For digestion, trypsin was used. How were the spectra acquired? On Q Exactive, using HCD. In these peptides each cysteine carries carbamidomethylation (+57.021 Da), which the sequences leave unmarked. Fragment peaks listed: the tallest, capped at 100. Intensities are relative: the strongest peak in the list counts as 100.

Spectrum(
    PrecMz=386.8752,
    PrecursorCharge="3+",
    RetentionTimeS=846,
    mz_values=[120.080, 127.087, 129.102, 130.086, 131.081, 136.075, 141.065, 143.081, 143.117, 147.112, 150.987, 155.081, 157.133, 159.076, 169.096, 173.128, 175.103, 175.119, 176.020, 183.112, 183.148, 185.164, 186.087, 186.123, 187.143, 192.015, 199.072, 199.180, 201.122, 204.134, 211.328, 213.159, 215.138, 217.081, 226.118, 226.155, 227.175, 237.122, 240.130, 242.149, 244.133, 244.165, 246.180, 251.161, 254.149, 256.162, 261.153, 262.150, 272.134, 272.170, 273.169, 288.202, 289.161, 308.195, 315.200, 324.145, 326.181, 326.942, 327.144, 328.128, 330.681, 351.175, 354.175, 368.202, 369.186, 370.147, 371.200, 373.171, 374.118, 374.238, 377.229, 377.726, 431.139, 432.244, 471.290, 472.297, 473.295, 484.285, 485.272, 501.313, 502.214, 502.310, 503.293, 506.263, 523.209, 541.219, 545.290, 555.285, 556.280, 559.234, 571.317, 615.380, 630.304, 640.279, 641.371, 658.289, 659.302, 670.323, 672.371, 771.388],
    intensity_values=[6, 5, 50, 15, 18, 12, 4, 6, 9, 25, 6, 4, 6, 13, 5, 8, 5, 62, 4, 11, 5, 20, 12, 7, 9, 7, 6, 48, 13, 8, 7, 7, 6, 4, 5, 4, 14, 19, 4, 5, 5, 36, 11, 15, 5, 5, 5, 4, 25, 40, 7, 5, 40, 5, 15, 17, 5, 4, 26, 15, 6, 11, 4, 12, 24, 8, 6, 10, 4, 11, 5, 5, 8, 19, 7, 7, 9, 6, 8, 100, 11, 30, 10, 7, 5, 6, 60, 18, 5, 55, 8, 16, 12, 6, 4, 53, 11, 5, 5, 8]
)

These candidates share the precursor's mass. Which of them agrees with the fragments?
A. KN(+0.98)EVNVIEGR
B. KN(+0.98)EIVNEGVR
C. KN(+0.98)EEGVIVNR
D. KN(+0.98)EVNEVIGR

Option: C; peptide: KN(+0.98)EEGVIVNR. Totals of matched b and y ions: 3 for A, 3 for B, 8 for C and 3 for D.

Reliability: strong
Fragment ions:
175.12	y1
226.12	b2-H2O
251.16	y4(2+)
272.13	y2-NH3
289.16	y2
371.20	y3-NH3
373.17	b3
374.12	int N(+0.98)EE
431.14	int N(+0.98)EEG
484.29	y4-NH3
501.31	y4
502.21	b4
541.22	b5-H2O
559.23	b5
771.39	b7